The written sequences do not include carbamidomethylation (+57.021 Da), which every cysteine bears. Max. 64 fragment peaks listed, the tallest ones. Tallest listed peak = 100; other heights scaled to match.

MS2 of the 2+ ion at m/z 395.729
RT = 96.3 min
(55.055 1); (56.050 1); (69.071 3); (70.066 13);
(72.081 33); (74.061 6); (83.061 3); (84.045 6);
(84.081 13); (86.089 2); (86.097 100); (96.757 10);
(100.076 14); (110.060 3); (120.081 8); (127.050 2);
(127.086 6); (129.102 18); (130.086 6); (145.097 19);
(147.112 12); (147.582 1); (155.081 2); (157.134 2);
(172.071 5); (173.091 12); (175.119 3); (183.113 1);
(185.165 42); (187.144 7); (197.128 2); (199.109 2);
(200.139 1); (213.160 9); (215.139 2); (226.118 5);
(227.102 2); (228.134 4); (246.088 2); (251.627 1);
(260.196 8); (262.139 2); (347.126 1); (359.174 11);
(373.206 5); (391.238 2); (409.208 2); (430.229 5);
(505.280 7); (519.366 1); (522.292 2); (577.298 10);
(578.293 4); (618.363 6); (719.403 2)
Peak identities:
ion	m/z
y(1)	147.112
y(2)	260.196
y(3)	391.238
y(4)	505.280
y(5)	618.363
y(6)	719.403
b(2)	173.091
y(1)-H2O	129.102
y(1)-NH3	130.086
b(2)-H2O	155.081
a(2)	145.097
internal-INM	359.174
imm T	74.061
imm K-NH3	84.081
imm L/I	86.097
Proposed sequence: ATINMLK
ID confidence: 0.99
Mods: none
Intensity explained: 49%
Cleavages seen: 6 of 6
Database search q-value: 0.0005
Protein: Large ribosomal subunit protein uL30 (TRIADDRAFT_36785, B3SD15)
Observed mass: 789.443 Da
Order taken from the database: none

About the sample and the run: The sample was sourced from Trichoplax sp. H2. Recorded for this sample: material: whole animals. The proteins underwent trypsin digestion. Peptides were fragmented with HCD and the spectra were recorded on Q Exactive.